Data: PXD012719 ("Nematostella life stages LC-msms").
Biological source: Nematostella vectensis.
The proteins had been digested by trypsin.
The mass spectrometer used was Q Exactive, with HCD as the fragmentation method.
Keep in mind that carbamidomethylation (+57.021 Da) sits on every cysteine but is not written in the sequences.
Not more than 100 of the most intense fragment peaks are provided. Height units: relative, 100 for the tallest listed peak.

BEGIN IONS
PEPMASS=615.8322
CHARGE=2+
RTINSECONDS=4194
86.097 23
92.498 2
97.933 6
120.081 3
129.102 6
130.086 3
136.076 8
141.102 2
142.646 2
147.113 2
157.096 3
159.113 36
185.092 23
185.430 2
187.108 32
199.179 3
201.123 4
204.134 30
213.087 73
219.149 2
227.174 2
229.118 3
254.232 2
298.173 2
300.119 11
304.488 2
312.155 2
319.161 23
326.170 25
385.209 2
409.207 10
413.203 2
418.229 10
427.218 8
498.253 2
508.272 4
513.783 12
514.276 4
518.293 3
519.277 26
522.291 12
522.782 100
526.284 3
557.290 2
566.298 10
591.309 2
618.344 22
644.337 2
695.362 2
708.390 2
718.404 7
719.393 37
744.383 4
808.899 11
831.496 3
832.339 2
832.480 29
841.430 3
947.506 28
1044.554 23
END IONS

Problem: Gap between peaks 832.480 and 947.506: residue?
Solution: That is a gap of 115.026, so it matches aspartate (D) (residue mass 115.027).

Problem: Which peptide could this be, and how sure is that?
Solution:
1. VSPDLTVTVN[+0.9840]GK | 99%

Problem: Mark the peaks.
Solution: 147.113 is y1, 204.134 is y2, 319.161 is y3, 418.229 is y4, 519.277 is y5, 618.344 is y6, 719.393 is y7, 832.480 is y8, 947.506 is y9, 1044.554 is y10, 522.782 is y10 2+, 566.298 is y11 2+, 187.108 is b2, 129.102 is y1-H2O, 130.086 is y1-NH3, 557.290 is y11-H2O 2+, 159.113 is a2, 157.096 is SP-CO internal, 185.092 is SP internal, 201.123 is TV internal, 213.087 is PD internal, 229.118 is DL internal, 300.119 is SPD internal, 326.170 is PDL internal, 413.203 is SPDL internal, 427.218 is PDLT internal, 526.284 is PDLTV internal, 86.097 is L/I immonium

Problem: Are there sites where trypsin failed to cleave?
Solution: No, none.

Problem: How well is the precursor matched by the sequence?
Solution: Theoretical m/z 615.8324; mass error -0.4 ppm.